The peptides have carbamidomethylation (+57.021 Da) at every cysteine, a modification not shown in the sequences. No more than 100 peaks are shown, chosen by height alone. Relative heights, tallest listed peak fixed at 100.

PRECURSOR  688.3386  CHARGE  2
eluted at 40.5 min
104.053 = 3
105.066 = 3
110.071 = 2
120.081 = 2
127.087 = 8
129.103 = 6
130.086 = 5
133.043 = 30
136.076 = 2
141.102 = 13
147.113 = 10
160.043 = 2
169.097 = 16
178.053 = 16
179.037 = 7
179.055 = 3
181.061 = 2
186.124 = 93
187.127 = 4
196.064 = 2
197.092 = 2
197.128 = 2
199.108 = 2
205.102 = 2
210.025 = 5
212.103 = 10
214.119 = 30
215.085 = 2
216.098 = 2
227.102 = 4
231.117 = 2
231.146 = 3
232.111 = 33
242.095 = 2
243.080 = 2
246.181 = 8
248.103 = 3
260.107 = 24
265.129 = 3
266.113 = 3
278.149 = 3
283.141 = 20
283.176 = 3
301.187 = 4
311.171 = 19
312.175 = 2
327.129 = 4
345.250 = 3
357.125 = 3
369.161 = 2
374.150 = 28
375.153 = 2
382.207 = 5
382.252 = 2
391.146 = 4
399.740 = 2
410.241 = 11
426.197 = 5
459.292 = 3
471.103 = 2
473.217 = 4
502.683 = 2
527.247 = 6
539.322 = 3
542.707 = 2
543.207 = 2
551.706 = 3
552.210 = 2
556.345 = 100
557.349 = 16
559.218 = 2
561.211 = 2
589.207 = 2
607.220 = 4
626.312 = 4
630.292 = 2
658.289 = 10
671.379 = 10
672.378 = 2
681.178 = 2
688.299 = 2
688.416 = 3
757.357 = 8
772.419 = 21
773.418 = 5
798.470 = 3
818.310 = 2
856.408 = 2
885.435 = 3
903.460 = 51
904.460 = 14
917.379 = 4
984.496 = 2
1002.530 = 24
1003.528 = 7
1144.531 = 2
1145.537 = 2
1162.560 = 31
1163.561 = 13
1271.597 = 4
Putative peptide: NVCVMTDPNVVK
Estimated probability: 0.99
Mods: only the fixed ones; Monoisotopic mass: 1374.6636 Da; Error: -0.7 ppm; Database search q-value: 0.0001; Order not shown by the fragments: N1-V2
Peaks accounted for: 104.053 -> imm M | 129.103 -> y1-H2O | 130.086 -> y1-NH3 | 133.043 -> imm C(cam) | 147.113 -> y1 | 186.124 -> a2 | 187.127 -> a2 13C | 197.092 -> b2-NH3 | 212.103 -> int. PN | 214.119 -> b2 | 231.117 -> int. VM | 232.111 -> int. VC-CO | 246.181 -> y2 | 260.107 -> int. VC | 311.171 -> int. PNV | 312.175 -> int. PNV 13C | 327.129 -> int. DPN | 345.250 -> y3 | 357.125 -> b3-NH3 | 374.150 -> b3 | 375.153 -> b3 13C | 391.146 -> int. CVM | 410.241 -> int. PNVV | 426.197 -> int. DPNV | 459.292 -> y4 | 473.217 -> b4 | 539.322 -> y5-NH3 | 556.345 -> y5 | 557.349 -> y5 13C | 671.379 -> y6 | 672.378 -> y6 13C | 772.419 -> y7 | 773.418 -> y7 13C | 903.460 -> y8 | 904.460 -> y8 13C | 917.379 -> b8 | 1002.530 -> y9 | 1003.528 -> y9 13C | 1145.537 -> y10-NH3 | 1162.560 -> y10 | 1163.561 -> y10 13C

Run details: The proteins had been digested by trypsin. Run on Q Exactive, fragmented with HCD.